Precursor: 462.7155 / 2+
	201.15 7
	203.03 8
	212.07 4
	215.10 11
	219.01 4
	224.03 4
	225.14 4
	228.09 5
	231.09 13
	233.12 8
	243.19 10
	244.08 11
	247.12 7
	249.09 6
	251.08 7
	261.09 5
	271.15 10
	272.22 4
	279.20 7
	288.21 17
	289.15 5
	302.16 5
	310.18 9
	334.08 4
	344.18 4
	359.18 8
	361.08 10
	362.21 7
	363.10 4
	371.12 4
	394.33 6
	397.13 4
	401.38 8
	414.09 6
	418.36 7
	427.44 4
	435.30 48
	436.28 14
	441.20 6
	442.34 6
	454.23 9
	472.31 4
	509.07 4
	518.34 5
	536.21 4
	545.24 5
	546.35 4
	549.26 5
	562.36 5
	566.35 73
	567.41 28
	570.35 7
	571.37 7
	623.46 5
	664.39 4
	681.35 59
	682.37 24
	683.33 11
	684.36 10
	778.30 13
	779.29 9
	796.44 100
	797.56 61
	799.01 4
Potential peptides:
- GADDMFIR, 0.99
Calculated mass: 923.4171 Da; Share of listed intensity explained: 60%; Cleavages seen: 5 of 7; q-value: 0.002; Peptide ends: one end was not made by the enzyme
Peak annotations: 244.08 (b3), 271.15 (y2-NH3), 288.21 (y2), 359.18 (b4), 435.30 (y3), 436.28 (y3 M+1), 549.26 (y4-NH3), 566.35 (y4), 567.41 (y4 M+1), 681.35 (y5), 682.37 (y5 M+1), 778.30 (y6-H2O), 796.44 (y6), 797.56 (y6 M+1)

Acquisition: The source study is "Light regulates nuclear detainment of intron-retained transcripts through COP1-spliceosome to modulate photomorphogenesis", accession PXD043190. The sample material stems from Arabidopsis thaliana. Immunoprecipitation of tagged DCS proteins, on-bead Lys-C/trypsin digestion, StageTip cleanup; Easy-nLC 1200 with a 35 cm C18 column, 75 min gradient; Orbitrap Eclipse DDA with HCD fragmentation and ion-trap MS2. Sample conditions: genotype: DCS5 overexpression (YFP tag); treatment: immunoprecipitation bait DCS5 (YFP tag). enzyme=trypsin. Method used for fragmentation: HCD. Fragment masses are of low resolution, good to about 0.5 m/z.